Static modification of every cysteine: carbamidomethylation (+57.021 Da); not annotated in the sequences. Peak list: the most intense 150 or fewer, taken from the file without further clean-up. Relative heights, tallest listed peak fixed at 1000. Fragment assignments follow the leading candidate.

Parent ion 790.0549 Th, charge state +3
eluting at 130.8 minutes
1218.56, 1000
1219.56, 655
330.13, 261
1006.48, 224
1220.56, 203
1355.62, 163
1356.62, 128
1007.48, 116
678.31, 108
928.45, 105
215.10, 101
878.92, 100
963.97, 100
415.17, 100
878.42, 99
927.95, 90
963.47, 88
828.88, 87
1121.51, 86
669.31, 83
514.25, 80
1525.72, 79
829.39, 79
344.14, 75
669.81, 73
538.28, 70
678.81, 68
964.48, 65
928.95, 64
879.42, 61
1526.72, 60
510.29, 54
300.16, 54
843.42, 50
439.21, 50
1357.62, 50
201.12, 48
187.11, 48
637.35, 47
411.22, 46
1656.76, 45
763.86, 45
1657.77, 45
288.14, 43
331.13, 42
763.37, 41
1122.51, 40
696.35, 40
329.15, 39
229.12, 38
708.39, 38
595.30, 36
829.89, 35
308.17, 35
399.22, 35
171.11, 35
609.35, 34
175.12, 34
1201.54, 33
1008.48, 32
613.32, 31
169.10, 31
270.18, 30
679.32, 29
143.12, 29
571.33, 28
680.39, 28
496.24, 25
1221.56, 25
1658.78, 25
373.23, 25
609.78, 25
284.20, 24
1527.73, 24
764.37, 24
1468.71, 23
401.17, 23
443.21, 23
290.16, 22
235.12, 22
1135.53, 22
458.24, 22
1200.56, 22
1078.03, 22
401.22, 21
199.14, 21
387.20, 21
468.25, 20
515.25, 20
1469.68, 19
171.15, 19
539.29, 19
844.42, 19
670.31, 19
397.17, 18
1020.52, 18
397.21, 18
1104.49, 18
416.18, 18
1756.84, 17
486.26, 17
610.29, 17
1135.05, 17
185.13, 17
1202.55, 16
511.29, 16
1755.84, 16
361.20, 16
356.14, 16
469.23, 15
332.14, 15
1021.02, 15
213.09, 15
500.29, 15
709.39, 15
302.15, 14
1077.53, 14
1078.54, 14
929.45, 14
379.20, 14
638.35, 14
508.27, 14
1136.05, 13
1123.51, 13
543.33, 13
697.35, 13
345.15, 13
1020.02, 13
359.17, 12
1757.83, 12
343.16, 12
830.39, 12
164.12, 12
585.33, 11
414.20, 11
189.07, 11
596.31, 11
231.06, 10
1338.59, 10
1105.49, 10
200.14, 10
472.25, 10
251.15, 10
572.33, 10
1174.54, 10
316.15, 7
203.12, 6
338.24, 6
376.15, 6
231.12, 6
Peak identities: y1 at 175.12; y2 at 361.20; y3 at 508.27; y4 at 595.30; y5 at 696.35; y7 at 1006.48; y8 at 1121.51; y9 at 1218.56; y9++ at 609.78; y10 at 1355.62; y10++ at 678.31; y11 at 1468.71; y13 at 1656.76; y13++ at 828.88; y14 at 1755.84; y14++ at 878.42; y15++ at 927.95; y16++ at 963.47; y17++ at 1020.02; y18++ at 1077.53; y19++ at 1135.05; b2 at 215.10; b3 at 330.13; b4 at 443.21; b5 at 514.25; b6 at 613.32; b14 at 1525.72; b14++ at 763.37; y8-NH3 at 1104.49; y9-H2O at 1200.56; y9-NH3 at 1201.54; y10-NH3 at 1338.59; y10-H2O++ at 669.31; b5-H2O at 496.24; a2 at 187.11; a5 at 486.26; AV-CO internal at 143.12; AV internal at 171.11; VV-CO internal at 171.15; LA internal at 185.13; MG internal at 189.07; VV internal at 199.14; N[+0.9840]L-CO internal at 201.12; VM-CO internal at 203.12; PD internal at 213.09; N[+0.9840]L internal at 229.12; DN[+0.9840] internal at 231.06; VM internal at 231.12; HP internal at 235.12; LH internal at 251.15; AVV internal at 270.18; LAV internal at 284.20; VMG internal at 288.14; N[+0.9840]LA internal at 300.16; MGL internal at 302.15; GLH internal at 308.17; PDY internal at 376.15; VVMG internal at 387.20; N[+0.9840]LAV internal at 399.22; AVVM internal at 401.22; MGLH internal at 439.21; b3 iso1 at 331.13; b3 iso2 at 332.14; b5 iso1 at 515.25; y4 iso1 at 596.31; y9++ iso1 at 610.29; y10-H2O++ iso1 at 669.81; y10-H2O++ iso2 at 670.31; y10++ iso1 at 678.81; y10++ iso2 at 679.32; y5 iso1 at 697.35; b14++ iso1 at 763.86; b14++ iso2 at 764.37; y13++ iso1 at 829.39; y13++ iso2 at 829.89; y13++ iso3 at 830.39; y14++ iso1 at 878.92; y14++ iso2 at 879.42; y15++ iso1 at 928.45; y15++ iso2 at 928.95; y15++ iso3 at 929.45; y16++ iso1 at 963.97; y16++ iso2 at 964.48; y7 iso1 at 1007.48; y7 iso2 at 1008.48; y17++ iso1 at 1020.52; y17++ iso2 at 1021.02; y18++ iso1 at 1078.03; y18++ iso2 at 1078.54; y8-NH3 iso1 at 1105.49; y8 iso1 at 1122.51; y8 iso2 at 1123.51; y9-NH3 iso1 at 1202.55; y9 iso1 at 1219.56; y9 iso2 at 1220.56; y9 iso3 at 1221.56; y10 iso1 at 1356.62; y10 iso2 at 1357.62; b14 iso1 at 1526.72; b14 iso2 at 1527.73; y13 iso1 at 1657.77; y13 iso2 at 1658.78; y14 iso1 at 1756.84; y14 iso2 at 1757.83
Sequences that fit: {"VDN[+0.9840]LAVVMGLHPDYFTSFWR": 0.99}
Mods: deamidation on N3 | Monoisotopic mass: 2367.1358 Da | Precursor mass error: +3.0 ppm | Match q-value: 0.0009 | Species: Homo sapiens

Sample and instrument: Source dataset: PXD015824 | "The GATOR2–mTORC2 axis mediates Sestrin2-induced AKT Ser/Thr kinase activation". The sample was obtained from Homo sapiens. Recorded for this sample: strain: HepG2; material: cell lysate; extract: anti-Flag pull-down; time: 24 h after adenovirus. Enzyme used for proteolysis: trypsin. MS2 spectra: HCD, acquired on Orbitrap Fusion.